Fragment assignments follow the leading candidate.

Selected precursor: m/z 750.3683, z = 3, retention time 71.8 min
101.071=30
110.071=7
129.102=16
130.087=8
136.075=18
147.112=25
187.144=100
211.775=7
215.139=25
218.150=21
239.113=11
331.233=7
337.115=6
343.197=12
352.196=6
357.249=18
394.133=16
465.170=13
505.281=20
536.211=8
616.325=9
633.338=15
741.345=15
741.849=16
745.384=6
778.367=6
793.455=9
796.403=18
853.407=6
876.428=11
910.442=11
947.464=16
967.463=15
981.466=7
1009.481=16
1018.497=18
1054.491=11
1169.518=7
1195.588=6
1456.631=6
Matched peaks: 147.11 -> y1 +K, 218.15 -> y2 +A, 331.23 -> y3 +I, 505.28 -> y4 +C[Propionamide], 633.34 -> y5 +Q, 796.40 -> y6 +Y, 910.44 -> y7 +N, 967.46 -> y8 +G, 1054.49 -> y9 +S, 1169.52 -> y10 +D, 1456.63 -> y13 +SEA, 215.14 -> b2 +TL, 343.20 -> b3 +Q, 793.46 -> b7, 1195.59 -> b11, 129.10 -> y1-H2O, 130.09 -> y1-NH3, 187.14 -> a2, 239.11 -> internal-TH, 352.20 -> internal-ITH, 101.07 -> immonium Q, 110.07 -> immonium H, 136.08 -> immonium Y
Call: TLQITHVSEADSGNYQC[Propionamide]IAK
Probability: 0.75
Could also be: anything else (prob. 0.25)

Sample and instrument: The study covers Mus musculus and Rattus norvegicus. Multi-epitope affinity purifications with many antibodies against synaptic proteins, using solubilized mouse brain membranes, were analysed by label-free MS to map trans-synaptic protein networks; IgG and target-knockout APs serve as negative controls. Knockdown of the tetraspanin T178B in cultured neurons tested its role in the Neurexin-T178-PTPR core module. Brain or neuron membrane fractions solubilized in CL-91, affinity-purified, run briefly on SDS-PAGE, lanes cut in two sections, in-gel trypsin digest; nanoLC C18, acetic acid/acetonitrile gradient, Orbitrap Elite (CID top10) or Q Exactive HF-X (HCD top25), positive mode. The proteins had been digested by trypsin. For these spectra the fragmentation method was HCD.